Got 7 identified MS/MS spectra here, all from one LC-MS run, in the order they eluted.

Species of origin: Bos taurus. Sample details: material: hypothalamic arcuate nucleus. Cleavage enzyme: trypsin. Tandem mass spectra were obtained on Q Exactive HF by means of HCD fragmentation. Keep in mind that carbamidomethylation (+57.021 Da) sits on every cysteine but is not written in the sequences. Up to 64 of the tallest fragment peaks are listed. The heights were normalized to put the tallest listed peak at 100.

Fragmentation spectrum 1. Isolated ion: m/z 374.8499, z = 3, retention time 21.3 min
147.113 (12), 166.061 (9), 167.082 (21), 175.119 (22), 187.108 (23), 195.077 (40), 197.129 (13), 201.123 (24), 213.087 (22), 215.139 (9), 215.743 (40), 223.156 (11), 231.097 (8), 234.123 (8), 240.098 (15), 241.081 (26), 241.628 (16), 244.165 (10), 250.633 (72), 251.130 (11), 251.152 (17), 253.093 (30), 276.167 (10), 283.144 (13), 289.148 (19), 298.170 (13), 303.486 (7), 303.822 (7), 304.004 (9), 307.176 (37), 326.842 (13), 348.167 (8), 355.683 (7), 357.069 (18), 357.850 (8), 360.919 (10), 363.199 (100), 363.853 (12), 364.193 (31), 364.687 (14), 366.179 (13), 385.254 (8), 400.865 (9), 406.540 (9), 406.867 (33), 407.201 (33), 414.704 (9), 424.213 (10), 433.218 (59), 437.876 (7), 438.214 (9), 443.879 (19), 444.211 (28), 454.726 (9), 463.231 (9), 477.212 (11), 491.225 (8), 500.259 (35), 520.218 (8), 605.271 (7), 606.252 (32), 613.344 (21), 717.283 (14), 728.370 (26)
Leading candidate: DVHLVDHCK
Chance of being right: 85%
Competing matches: none found
Modified residues: only the fixed ones; Calculated mass: 1121.5288 Da; Precursor mass error: -0.8 ppm; Intensity explained: 5%; Cleavages seen: 2 of 8; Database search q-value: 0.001; Residues the ladder does not order: D1-V2, H3-C8
Peak annotations:
147.113 12 y1
166.061 9 none
167.082 21 none
175.119 22 none
187.108 23 a2
195.077 40 none
197.129 13 none
201.123 24 none
213.087 22 none
215.139 9 none
215.743 40 none
223.156 11 none
231.097 8 none
234.123 8 none
240.098 15 none
241.081 26 none
241.628 16 none
244.165 10 none
250.633 72 none
251.130 11 none
251.152 17 none
253.093 30 none
276.167 10 none
283.144 13 none
289.148 19 none
298.170 13 none
303.486 7 y7(3+)
303.822 7 y7(3+) 13C
304.004 9 none
307.176 37 none
326.842 13 none
348.167 8 none
355.683 7 none
357.069 18 none
357.850 8 none
360.919 10 none
363.199 100 none
363.853 12 none
364.193 31 none
364.687 14 none
366.179 13 none
385.254 8 none
400.865 9 none
406.540 9 none
406.867 33 none
407.201 33 none
414.704 9 none
424.213 10 none
433.218 59 none
437.876 7 none
438.214 9 none
443.879 19 none
444.211 28 none
454.726 9 y7(2+)
463.231 9 none
477.212 11 none
491.225 8 none
500.259 35 none
520.218 8 none
605.271 7 none
606.252 32 none
613.344 21 none
717.283 14 none
728.370 26 none
Another precursor seems to contribute: EEQELHDIHSTR, 4+, precursor 374.18. Ions: y1 (175.119) | y2 (276.167) | y3 (363.199) | y4 (500.259) | y5 (613.344) | y6 (728.370)

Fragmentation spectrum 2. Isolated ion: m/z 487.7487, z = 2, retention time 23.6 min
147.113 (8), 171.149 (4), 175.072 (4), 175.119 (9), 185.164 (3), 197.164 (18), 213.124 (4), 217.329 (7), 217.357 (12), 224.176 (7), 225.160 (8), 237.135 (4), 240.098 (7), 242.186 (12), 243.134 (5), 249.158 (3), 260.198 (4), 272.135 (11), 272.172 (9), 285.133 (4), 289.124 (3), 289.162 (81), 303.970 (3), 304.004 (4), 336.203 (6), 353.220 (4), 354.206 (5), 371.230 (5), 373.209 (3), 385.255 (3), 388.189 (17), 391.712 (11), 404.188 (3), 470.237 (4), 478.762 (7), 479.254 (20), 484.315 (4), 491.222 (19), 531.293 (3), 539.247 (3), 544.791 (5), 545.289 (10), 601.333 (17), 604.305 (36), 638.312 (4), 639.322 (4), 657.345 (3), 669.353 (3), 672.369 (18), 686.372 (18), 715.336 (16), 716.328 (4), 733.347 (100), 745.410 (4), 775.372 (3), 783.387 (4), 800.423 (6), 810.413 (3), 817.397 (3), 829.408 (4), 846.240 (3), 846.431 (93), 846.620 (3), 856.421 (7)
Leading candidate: SSQADTLPR
Chance of being right: 90%
Competing matches: none found
Modified residues: none; Calculated mass: 973.4829 Da; Precursor mass error: -0.0 ppm; Intensity explained: 11%; Cleavages seen: 6 of 8; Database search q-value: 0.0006; Residues the ladder does not order: D5-T6
Peak annotations:
147.113 8 none
171.149 4 none
175.072 4 b2
175.119 9 y1
185.164 3 none
197.164 18 none
213.124 4 none
217.329 7 none
217.357 12 none
224.176 7 none
225.160 8 none
237.135 4 none
240.098 7 none
242.186 12 none
243.134 5 none
249.158 3 none
260.198 4 none
272.135 11 none
272.172 9 y2
285.133 4 none
289.124 3 none
289.162 81 none
303.970 3 none
304.004 4 none
336.203 6 none
353.220 4 none
354.206 5 none
371.230 5 none
373.209 3 none
385.255 3 y3
388.189 17 none
391.712 11 y7-H2O(2+)
404.188 3 none
470.237 4 none
478.762 7 none
479.254 20 none
484.315 4 none
491.222 19 none
531.293 3 none
539.247 3 none
544.791 5 none
545.289 10 none
601.333 17 y5
604.305 36 none
638.312 4 none
639.322 4 none
657.345 3 none
669.353 3 none
672.369 18 y6
686.372 18 none
715.336 16 none
716.328 4 none
733.347 100 none
745.410 4 none
775.372 3 none
783.387 4 none
800.423 6 y7
810.413 3 none
817.397 3 none
829.408 4 none
846.240 3 none
846.431 93 none
846.620 3 none
856.421 7 none
Another precursor seems to contribute: KLELSDNR, 2+, precursor 487.77. Ions: b2 (242.186) | y2 (289.162) | b3 (371.230) | y3 (404.188) | b4 (484.315) | y4 (491.222) | y5 (604.305) | b6 (686.372) | y6 (733.347) | y7 (846.431)

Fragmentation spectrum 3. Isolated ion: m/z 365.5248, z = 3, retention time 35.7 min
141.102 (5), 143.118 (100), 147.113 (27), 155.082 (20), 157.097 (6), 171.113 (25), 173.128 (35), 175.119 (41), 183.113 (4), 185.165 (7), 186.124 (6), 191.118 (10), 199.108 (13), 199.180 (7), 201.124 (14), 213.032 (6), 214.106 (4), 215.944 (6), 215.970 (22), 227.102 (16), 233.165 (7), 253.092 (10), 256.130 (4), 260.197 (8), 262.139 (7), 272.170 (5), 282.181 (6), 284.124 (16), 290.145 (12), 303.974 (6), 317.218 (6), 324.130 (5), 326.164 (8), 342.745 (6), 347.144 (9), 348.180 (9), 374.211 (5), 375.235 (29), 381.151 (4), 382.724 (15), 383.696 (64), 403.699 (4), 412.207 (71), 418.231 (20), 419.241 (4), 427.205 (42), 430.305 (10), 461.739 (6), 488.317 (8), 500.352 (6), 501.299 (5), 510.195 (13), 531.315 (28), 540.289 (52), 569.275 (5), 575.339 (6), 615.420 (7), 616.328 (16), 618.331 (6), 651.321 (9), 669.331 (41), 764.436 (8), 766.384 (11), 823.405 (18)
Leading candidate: DHAGEPLSLR
Chance of being right: 90%
Competing matches: none found
Modified residues: none; Calculated mass: 1093.5516 Da; Precursor mass error: +0.9 ppm; Intensity explained: 11%; Cleavages seen: 7 of 9; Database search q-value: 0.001; Residues the ladder does not order: D1-H2, S8-L9
Peak annotations:
141.102 5 none
143.118 100 none
147.113 27 none
155.082 20 none
157.097 6 none
171.113 25 none
173.128 35 none
175.119 41 y1
183.113 4 none
185.165 7 none
186.124 6 none
191.118 10 none
199.108 13 none
199.180 7 none
201.124 14 none
213.032 6 none
214.106 4 none
215.944 6 none
215.970 22 none
227.102 16 none
233.165 7 none
253.092 10 b2
256.130 4 none
260.197 8 none
262.139 7 none
272.170 5 none
282.181 6 none
284.124 16 none
290.145 12 none
303.974 6 none
317.218 6 none
324.130 5 b3
326.164 8 none
342.745 6 none
347.144 9 none
348.180 9 none
374.211 5 none
375.235 29 y3
381.151 4 b4
382.724 15 none
383.696 64 none
403.699 4 none
412.207 71 none
418.231 20 none
419.241 4 none
427.205 42 none
430.305 10 none
461.739 6 none
488.317 8 y4
500.352 6 none
501.299 5 none
510.195 13 b5
531.315 28 none
540.289 52 none
569.275 5 none
575.339 6 none
615.420 7 none
616.328 16 none
618.331 6 none
651.321 9 none
669.331 41 none
764.436 8 none
766.384 11 none
823.405 18 none
Another precursor seems to contribute: GLVGPELHDR, 3+, precursor 364.86. Ions: b2 (171.113) | y2 (290.145) | y3 (427.205) | y4 (540.289) | y5 (669.331) | y6 (766.384) | y7 (823.405)

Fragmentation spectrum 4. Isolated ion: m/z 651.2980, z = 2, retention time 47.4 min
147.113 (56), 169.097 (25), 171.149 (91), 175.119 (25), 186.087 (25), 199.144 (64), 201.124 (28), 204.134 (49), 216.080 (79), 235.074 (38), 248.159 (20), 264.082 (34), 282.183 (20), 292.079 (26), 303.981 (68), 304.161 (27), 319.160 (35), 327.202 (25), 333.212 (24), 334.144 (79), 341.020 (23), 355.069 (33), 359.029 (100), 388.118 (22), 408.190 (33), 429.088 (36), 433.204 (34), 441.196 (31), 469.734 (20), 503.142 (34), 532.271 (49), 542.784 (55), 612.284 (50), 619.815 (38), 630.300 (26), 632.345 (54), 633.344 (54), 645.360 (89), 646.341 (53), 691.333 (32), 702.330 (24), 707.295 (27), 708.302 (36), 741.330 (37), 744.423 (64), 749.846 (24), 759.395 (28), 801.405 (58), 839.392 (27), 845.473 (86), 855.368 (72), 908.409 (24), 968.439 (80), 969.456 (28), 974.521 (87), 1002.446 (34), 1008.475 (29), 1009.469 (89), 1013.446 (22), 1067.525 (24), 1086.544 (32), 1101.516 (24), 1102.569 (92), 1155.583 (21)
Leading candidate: M[Oxidation]SVLNEGFCTK
Chance of being right: 99%
Competing matches: none found
Modified residues: oxidation on M1; Calculated mass: 1300.5792 Da; Precursor mass error: +1.8 ppm; Intensity explained: 18%; Cleavages seen: 8 of 10; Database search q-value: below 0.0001; Residues the ladder does not order: M1-S2, G7-F8
Peak annotations:
147.113 56 y1
169.097 25 none
171.149 91 none
175.119 25 none
186.087 25 none
199.144 64 none
201.124 28 none
204.134 49 none
216.080 79 none
235.074 38 b2
248.159 20 y2
264.082 34 none
282.183 20 none
292.079 26 none
303.981 68 none
304.161 27 none
319.160 35 none
327.202 25 none
333.212 24 none
334.144 79 b3
341.020 23 none
355.069 33 none
359.029 100 none
388.118 22 none
408.190 33 y3
429.088 36 none
433.204 34 none
441.196 31 none
469.734 20 none
503.142 34 none
532.271 49 none
542.784 55 none
612.284 50 y5
619.815 38 none
630.300 26 none
632.345 54 none
633.344 54 none
645.360 89 none
646.341 53 none
691.333 32 none
702.330 24 none
707.295 27 none
708.302 36 none
741.330 37 y6
744.423 64 none
749.846 24 none
759.395 28 none
801.405 58 none
839.392 27 none
845.473 86 none
855.368 72 y7
908.409 24 none
968.439 80 y8
969.456 28 none
974.521 87 none
1002.446 34 none
1008.475 29 none
1009.469 89 none
1013.446 22 none
1067.525 24 y9
1086.544 32 none
1101.516 24 none
1102.569 92 none
1155.583 21 none
Another precursor seems to contribute: VVQETVLVEER, 2+, precursor 650.86. Ions: y1 (175.119) | b2 (199.144) | y2 (304.161) | b3 (327.202) | y3 (433.204) | y4 (532.271) | y5 (645.360) | y6 (744.423) | y7 (845.473) | y8 (974.521) | y9 (1102.569)

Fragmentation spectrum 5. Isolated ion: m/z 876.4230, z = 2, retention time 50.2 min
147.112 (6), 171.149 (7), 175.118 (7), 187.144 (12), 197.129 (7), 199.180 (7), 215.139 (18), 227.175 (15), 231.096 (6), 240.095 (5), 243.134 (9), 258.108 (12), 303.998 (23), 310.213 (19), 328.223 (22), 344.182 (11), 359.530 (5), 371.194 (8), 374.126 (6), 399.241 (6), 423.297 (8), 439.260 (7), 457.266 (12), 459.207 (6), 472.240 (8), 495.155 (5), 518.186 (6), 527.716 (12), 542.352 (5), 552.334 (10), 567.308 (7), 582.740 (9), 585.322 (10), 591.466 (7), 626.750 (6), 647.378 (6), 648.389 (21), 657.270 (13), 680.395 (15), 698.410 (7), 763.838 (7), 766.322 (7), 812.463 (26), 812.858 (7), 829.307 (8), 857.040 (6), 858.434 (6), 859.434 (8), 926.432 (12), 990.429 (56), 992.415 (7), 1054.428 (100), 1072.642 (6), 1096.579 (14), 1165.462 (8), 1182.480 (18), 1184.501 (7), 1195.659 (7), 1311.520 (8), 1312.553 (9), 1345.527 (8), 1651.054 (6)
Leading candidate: LLTLEQPQGDSM[Oxidation]M[Oxidation]TR
Chance of being right: 99%
Competing matches: none found
Modified residues: oxidation on M12 and oxidation on M13; Calculated mass: 1750.8230 Da; Precursor mass error: +4.8 ppm; Intensity explained: 52%; Cleavages seen: 8 of 14; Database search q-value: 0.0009; Residues the ladder does not order: P7-Q8, G9-D10, S11-T14
Peak annotations:
147.112 6 none
171.149 7 none
175.118 7 y1
187.144 12 none
197.129 7 none
199.180 7 a2
215.139 18 none
227.175 15 b2
231.096 6 none
240.095 5 none
243.134 9 none
258.108 12 none
303.998 23 none
310.213 19 b3-H2O
328.223 22 b3
344.182 11 internal TLE
359.530 5 none
371.194 8 internal LEQ
374.126 6 none
399.241 6 none
423.297 8 b4-H2O
439.260 7 none
457.266 12 internal LTLE
459.207 6 none
472.240 8 internal TLEQ
495.155 5 none
518.186 6 none
527.716 12 y9(2+)
542.352 5 none
552.334 10 b5-H2O
567.308 7 none
582.740 9 y10-H2O(2+)
585.322 10 none
591.466 7 none
626.750 6 none
647.378 6 none
648.389 21 none
657.270 13 y5
680.395 15 b6-H2O
698.410 7 b6
763.838 7 none
766.322 7 none
812.463 26 none
812.858 7 none
829.307 8 y7
857.040 6 none
858.434 6 none
859.434 8 none
926.432 12 none
990.429 56 y9-CH4SO
992.415 7 none
1054.428 100 y9
1072.642 6 none
1096.579 14 none
1165.462 8 y10-NH3
1182.480 18 y10
1184.501 7 none
1195.659 7 none
1311.520 8 y11
1312.553 9 none
1345.527 8 none
1651.054 6 none

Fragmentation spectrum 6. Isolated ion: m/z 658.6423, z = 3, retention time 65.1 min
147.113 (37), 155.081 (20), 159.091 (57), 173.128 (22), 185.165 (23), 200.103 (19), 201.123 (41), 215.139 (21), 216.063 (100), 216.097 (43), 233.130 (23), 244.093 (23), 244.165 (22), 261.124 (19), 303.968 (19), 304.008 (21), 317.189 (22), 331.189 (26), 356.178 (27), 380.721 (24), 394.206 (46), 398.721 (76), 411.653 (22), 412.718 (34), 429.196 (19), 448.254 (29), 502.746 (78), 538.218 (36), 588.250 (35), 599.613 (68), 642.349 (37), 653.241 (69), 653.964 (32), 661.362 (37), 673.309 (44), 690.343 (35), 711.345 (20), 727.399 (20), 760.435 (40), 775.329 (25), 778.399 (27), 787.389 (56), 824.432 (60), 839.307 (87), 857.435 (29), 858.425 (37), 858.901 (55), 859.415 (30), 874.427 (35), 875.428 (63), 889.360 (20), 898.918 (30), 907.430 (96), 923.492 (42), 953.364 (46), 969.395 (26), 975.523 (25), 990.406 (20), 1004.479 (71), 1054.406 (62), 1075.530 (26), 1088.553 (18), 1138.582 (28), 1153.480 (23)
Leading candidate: EECPRPMSISPPDFSPK
Chance of being right: 90%
Competing matches: none found
Modified residues: only the fixed ones; Calculated mass: 1972.9023 Da; Precursor mass error: +1.4 ppm; Intensity explained: 15%; Cleavages seen: 7 of 16; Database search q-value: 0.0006; Residues the ladder does not order: P4-I9, P12-S15
Peak annotations:
147.113 37 y1
155.081 20 none
159.091 57 none
173.128 22 none
185.165 23 none
200.103 19 none
201.123 41 none
215.139 21 none
216.063 100 none
216.097 43 none
233.130 23 none
244.093 23 none
244.165 22 y2
261.124 19 none
303.968 19 none
304.008 21 none
317.189 22 none
331.189 26 none
356.178 27 none
380.721 24 none
394.206 46 y7(2+)
398.721 76 none
411.653 22 none
412.718 34 none
429.196 19 none
448.254 29 none
502.746 78 none
538.218 36 none
588.250 35 none
599.613 68 none
642.349 37 none
653.241 69 none
653.964 32 none
661.362 37 none
673.309 44 y6-NH3
690.343 35 y6
711.345 20 none
727.399 20 none
760.435 40 none
775.329 25 none
778.399 27 y14(2+)
787.389 56 y7
824.432 60 none
839.307 87 none
857.435 29 none
858.425 37 y15(2+)
858.901 55 none
859.415 30 none
874.427 35 y8
875.428 63 none
889.360 20 none
898.918 30 none
907.430 96 none
923.492 42 none
953.364 46 none
969.395 26 b8-H2O
975.523 25 none
990.406 20 none
1004.479 71 none
1054.406 62 none
1075.530 26 none
1088.553 18 none
1138.582 28 none
1153.480 23 none
Another precursor seems to contribute: YPIEHGIITNWDDM[Oxidation]EK, 3+, precursor 659.64. Ions: b2 (261.124) | y4 (538.218) | y5 (653.241) | b8 (923.492) | y7 (953.364) | y8 (1054.406) | b10 (1138.582)

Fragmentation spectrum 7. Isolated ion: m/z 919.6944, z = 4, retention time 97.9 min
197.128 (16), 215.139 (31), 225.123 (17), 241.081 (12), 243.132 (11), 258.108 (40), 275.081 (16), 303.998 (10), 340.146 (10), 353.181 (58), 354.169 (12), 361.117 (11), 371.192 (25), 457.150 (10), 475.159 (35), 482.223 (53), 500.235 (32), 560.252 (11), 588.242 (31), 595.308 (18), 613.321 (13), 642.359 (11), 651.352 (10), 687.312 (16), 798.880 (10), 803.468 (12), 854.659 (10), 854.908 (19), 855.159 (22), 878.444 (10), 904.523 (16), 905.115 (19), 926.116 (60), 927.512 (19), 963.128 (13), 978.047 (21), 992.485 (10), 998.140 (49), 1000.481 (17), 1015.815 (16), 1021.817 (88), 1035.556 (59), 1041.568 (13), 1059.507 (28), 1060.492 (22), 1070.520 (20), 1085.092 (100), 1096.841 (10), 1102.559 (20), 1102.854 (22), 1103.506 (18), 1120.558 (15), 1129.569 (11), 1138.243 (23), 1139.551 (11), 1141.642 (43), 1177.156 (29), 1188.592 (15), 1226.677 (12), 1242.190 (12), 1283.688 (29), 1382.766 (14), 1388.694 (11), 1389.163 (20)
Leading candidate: ELQEIASEPDSTHVYNVAEFDLM[Oxidation]HTVVESLTR
Chance of being right: 90%
Competing matches: none found
Modified residues: oxidation on M23; Calculated mass: 3674.7410 Da; Precursor mass error: +2.0 ppm; Intensity explained: 45%; Cleavages seen: 13 of 31; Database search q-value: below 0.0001; Residues the ladder does not order: E1-L2, S7-E8, P9-V14, Y15-A18, E19-D21, V26-R32
Peak annotations:
197.128 16 none
215.139 31 a2
225.123 17 b2-H2O
241.081 12 none
243.132 11 b2
258.108 40 internal QE
275.081 16 none
303.998 10 none
340.146 10 none
353.181 58 b3-H2O
354.169 12 b3-NH3
361.117 11 none
371.192 25 b3
457.150 10 none
475.159 35 none
482.223 53 b4-H2O
500.235 32 b4
560.252 11 none
588.242 31 none
595.308 18 b5-H2O
613.321 13 b5
642.359 11 none
651.352 10 y11(2+)
687.312 16 none
798.880 10 none
803.468 12 y7
854.659 10 none
854.908 19 none
855.159 22 none
878.444 10 none
904.523 16 y8
905.115 19 none
926.116 60 y24(3+)
927.512 19 none
963.128 13 none
978.047 21 none
992.485 10 b18(2+)
998.140 49 y26(3+)
1000.481 17 none
1015.815 16 none
1021.817 88 y27(3+)
1035.556 59 none
1041.568 13 y9
1059.507 28 y28(3+)
1060.492 22 none
1070.520 20 y18(2+)
1085.092 100 none
1096.841 10 none
1102.559 20 none
1102.854 22 none
1103.506 18 none
1120.558 15 none
1129.569 11 none
1138.243 23 none
1139.551 11 none
1141.642 43 none
1177.156 29 none
1188.592 15 y10
1226.677 12 none
1242.190 12 none
1283.688 29 y11-H2O
1382.766 14 none
1388.694 11 y24(2+)
1389.163 20 none
Another precursor seems to contribute: GGCEAIVDTGTSLIVGPVEEVRELQK, 3+, precursor 919.48. Ions: b3 (275.081) | b5 (475.159) | b6 (588.242) | b7 (687.312) | y10 (1226.677) | y12 (1382.766)